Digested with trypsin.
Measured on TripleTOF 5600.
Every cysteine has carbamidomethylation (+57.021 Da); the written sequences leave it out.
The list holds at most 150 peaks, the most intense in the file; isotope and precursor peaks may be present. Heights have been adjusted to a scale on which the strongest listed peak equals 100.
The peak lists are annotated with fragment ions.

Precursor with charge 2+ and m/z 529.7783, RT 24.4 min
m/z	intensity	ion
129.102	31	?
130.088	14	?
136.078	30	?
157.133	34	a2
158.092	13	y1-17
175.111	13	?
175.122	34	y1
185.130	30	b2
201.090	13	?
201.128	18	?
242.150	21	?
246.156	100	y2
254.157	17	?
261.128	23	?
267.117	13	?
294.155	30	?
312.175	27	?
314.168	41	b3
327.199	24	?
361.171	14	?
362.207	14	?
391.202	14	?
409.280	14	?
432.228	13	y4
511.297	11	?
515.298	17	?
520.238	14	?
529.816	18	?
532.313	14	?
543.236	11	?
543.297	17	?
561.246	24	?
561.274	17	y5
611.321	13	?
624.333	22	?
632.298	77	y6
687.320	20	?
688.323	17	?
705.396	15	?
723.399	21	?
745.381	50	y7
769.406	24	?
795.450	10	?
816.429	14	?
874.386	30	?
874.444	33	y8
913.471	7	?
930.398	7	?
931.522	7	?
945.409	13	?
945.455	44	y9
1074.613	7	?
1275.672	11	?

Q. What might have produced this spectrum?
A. IAELAEADAR (confidence 99%)